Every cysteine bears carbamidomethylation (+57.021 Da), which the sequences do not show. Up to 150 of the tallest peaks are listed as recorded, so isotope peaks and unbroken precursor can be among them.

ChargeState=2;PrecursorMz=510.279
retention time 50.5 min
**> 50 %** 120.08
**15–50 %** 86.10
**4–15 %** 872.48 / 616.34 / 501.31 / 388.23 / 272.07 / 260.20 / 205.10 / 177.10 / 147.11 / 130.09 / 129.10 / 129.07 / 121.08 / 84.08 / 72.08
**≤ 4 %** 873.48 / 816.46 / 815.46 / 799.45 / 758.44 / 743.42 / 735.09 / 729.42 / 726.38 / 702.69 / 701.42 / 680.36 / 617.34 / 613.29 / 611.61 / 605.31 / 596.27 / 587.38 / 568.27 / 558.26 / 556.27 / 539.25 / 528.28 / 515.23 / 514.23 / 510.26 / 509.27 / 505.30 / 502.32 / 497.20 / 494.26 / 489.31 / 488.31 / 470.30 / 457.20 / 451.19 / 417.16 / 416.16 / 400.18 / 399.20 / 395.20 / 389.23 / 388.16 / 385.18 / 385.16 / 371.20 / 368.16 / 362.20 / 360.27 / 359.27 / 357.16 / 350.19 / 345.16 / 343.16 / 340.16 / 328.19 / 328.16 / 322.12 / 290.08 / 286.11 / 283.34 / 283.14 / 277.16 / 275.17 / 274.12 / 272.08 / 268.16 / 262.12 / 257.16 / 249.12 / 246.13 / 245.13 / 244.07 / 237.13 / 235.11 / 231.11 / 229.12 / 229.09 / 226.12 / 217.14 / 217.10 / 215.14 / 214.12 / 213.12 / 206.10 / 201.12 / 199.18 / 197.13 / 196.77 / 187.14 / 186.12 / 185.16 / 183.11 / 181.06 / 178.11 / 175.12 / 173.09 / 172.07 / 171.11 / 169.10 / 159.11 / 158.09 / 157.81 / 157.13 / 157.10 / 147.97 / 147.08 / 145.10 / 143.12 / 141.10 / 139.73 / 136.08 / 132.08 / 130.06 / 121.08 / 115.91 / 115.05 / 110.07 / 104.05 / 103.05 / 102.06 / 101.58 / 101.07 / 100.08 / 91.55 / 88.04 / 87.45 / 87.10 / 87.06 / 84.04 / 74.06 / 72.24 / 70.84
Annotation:
72.08,Imm-V
84.04,Imm-E-H2O
84.08,Imm-K-NH3
86.10,Imm-L/I
87.06,Imm-N
87.10,Imm-L/I isotope
102.06,Imm-E
115.05,internal-GG
120.08,Imm-F
121.08,Imm-F isotope
129.10,y1-H2O
130.09,y1-NH3
147.11,y1
172.07,internal-GN
177.10,a2
178.11,a2 isotope
186.12,internal-NV-CO
201.12,internal-VE-CO
205.10,b2
206.10,b2 isotope
214.12,internal-NV
229.09,internal-GGN
229.12,internal-VE
260.20,y2
262.12,b3
286.11,internal-GGGN
328.16,internal-GGNV
328.19,internal-VEV
343.16,internal-NVE
359.27,y3
360.27,y3 isotope
400.18,internal-GNVE
416.16,b5-NH3
470.30,y4-H2O
488.31,y4
489.31,y4 isotope
587.38,y5
701.42,y6
758.44,y7
815.46,y8
816.46,y8 isotope
872.48,y9
873.48,y9 isotope
Best match: FGGGNVEVLK
ID confidence: 0.99
Alternative assignments: n/a
Mods: none
Formula: C46H74N12O14
Share of listed intensity explained: 66%
Cleavages seen: 9 of 9
Residues whose order the peaks leave open: none

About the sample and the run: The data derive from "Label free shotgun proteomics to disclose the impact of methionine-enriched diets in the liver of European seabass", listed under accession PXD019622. Source organism: Dicentrarchus labrax. Enzyme used for proteolysis: trypsin. MS instrument: Q Exactive.